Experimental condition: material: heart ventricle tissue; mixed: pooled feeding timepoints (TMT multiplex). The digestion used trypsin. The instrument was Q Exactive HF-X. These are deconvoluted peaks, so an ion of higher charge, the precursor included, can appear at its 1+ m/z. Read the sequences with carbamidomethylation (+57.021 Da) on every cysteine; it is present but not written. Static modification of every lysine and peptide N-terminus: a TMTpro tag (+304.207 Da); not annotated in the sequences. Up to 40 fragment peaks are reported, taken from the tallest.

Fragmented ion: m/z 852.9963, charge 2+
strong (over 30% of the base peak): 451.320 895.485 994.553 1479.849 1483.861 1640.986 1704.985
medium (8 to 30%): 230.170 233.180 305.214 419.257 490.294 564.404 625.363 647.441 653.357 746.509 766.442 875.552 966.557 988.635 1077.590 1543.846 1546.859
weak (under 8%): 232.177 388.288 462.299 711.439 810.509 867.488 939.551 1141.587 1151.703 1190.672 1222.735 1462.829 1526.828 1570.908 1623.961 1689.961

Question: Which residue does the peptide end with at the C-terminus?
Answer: Lysine (K).

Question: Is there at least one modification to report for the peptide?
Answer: Yes. Reportable: oxidation on M7.

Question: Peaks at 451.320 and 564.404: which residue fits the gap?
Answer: The two peaks differ by 113.084; this matches leucine or isoleucine (L/I), residue mass 113.084.

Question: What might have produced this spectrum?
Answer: NAYLEVM(+15.99)LK (prob. 99%)

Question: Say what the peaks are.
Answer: b5 at 895.485, p at 1704.985, y1 at 451.320, b6 at 994.553, b3 at 653.357, y3-CH4SO at 647.441, b4 at 766.442, b1 at 419.257, b2 at 490.294, y2 at 564.404, b7-CH4SO at 1077.590, y4-CH4SO at 746.509, a6 at 966.557, whole tag at 305.214, y5-CH4SO at 875.552, a3 at 625.363, y6-CH4SO at 988.635, y3 at 711.439, b7 at 1141.587, y7-CH4SO at 1151.703, b8-CH4SO at 1190.672, a2 at 462.299, y4 at 810.509, y5 at 939.551, a5 at 867.488, y8-CH4SO at 1222.735

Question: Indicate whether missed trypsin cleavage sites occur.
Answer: None.

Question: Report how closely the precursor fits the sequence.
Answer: The computed m/z is 852.9961; the error is therefore +0.2 ppm.